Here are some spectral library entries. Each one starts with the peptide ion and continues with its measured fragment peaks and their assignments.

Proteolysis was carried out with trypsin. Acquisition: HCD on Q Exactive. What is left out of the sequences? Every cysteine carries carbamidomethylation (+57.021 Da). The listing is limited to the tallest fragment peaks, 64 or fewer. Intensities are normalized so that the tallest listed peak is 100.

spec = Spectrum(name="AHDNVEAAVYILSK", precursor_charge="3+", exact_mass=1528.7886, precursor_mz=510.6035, moz=np.array([102.055, 110.071, 115.087, 120.081, 129.102, 130.050, 130.086, 136.076, 143.082, 143.118, 147.113, 171.113, 178.054, 181.109, 192.078, 201.124, 209.103, 216.135, 234.145, 235.144, 242.149, 246.614, 249.160, 255.127, 263.139, 277.154, 324.130, 329.219, 333.648, 334.178, 347.229, 355.166, 367.134, 369.165, 376.224, 390.237, 395.131, 405.213, 410.179, 428.289, 438.173, 447.259, 460.312, 466.204, 492.221, 518.298, 520.218, 537.241, 595.246, 623.265, 623.376, 649.263, 666.284, 709.321, 719.308, 720.295, 722.445, 737.321, 743.463, 791.339, 793.481, 808.357, 864.518, 907.424]), rel=np.array([72, 15, 10, 7, 20, 13, 9, 78, 8, 20, 31, 11, 8, 7, 9, 12, 35, 11, 73, 23, 13, 14, 42, 14, 28, 36, 22, 7, 15, 18, 75, 7, 7, 8, 15, 7, 9, 12, 8, 9, 72, 12, 48, 9, 10, 10, 10, 90, 6, 6, 100, 10, 58, 8, 9, 10, 47, 60, 10, 8, 25, 42, 29, 12]), assignment=["immonium E", "immonium H", "int(AA-CO)", "", "y1-H2O", "", "y1-NH3", "immonium Y", "int(AA)", "int(AV-CO)", "y1", "int(AV)", "", "a2", "", "int(LS)", "b2", "y2-H2O", "y2", "int(VY-CO)", "int(AAV)", "", "int(YI-CO)", "", "int(VY)", "int(YI)", "b3", "y3-H2O", "b6^2", "int(AVY)", "y3", "", "int(HDN)", "b7^2", "int(VYI)", "int(YIL)", "", "int(AAVY)", "a4", "", "b4", "int(AVYI)", "y4", "int(HDNV)", "", "", "b5-NH3", "b5", "", "", "y5", "b6-NH3", "b6", "", "b7-H2O", "b7-NH3", "y6", "b7", "", "b8-NH3", "y7", "b8", "y8", "b9"])
Probability correct: 0.99

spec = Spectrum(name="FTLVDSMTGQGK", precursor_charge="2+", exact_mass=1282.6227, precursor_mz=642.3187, moz=np.array([101.071, 110.071, 120.081, 129.103, 130.087, 135.047, 135.081, 136.076, 147.113, 159.091, 160.043, 163.112, 175.118, 176.107, 178.053, 183.148, 185.165, 186.091, 187.144, 204.135, 210.025, 213.160, 215.139, 221.129, 231.113, 235.108, 243.135, 249.124, 260.198, 287.135, 299.176, 314.181, 315.167, 322.188, 328.189, 332.192, 344.197, 354.177, 362.205, 378.585, 389.215, 435.148, 490.263, 541.317, 566.268, 621.300, 622.290, 708.335, 716.357, 805.343, 806.332, 823.361, 848.418, 904.430, 905.400, 922.431, 925.489, 926.486, 927.495, 1017.488, 1018.464, 1035.513, 1136.548, 1222.532]), rel=np.array([5, 6, 70, 17, 5, 5, 5, 9, 9, 4, 4, 14, 4, 50, 27, 5, 26, 6, 14, 13, 14, 10, 20, 57, 66, 5, 11, 33, 4, 6, 6, 5, 7, 4, 5, 5, 54, 4, 6, 4, 28, 5, 30, 15, 7, 14, 4, 38, 11, 10, 6, 100, 11, 5, 4, 69, 7, 14, 15, 4, 4, 47, 11, 4]), assignment=["immonium Q", "", "immonium F", "y1-H2O", "y1-NH3", "", "", "", "y1", "", "", "", "", "", "", "", "int(LV-CO)", "", "int(TL-CO)", "y2", "", "int(LV)", "int(TL)", "a2", "b2-H2O", "", "", "b2", "", "int(TGQ)", "", "y3-H2O", "y3-NH3", "", "int(LVD)", "y3", "b3-H2O", "", "b3", "", "y4", "", "y5", "", "", "y6", "", "y7", "", "y8-H2O", "y8-NH3", "y8", "", "", "y9-NH3", "y9", "", "", "", "", "", "y10", "", ""])
Probability correct: 0.99

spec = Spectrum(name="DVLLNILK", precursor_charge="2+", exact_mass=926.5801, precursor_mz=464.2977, moz=np.array([120.081, 127.087, 129.103, 142.086, 147.113, 148.131, 163.112, 169.097, 176.020, 178.053, 187.108, 200.140, 210.025, 215.102, 227.176, 228.134, 244.166, 260.197, 271.946, 282.502, 301.188, 333.689, 341.219, 361.030, 426.305, 454.303, 487.324, 600.410, 713.493]), rel=np.array([6, 8, 5, 8, 6, 3, 9, 6, 4, 15, 100, 6, 6, 19, 4, 16, 10, 7, 4, 4, 6, 4, 29, 6, 10, 12, 13, 20, 40]), assignment=["", "", "y1-H2O", "", "y1", "", "", "", "", "", "a2", "int(LN-CO)", "", "b2", "int(LL)", "int(LN)", "y4^2", "y2", "", "", "", "", "int(LLN)", "", "", "int(LLNI)", "y4", "y5", "y6"])
Probability correct: 0.98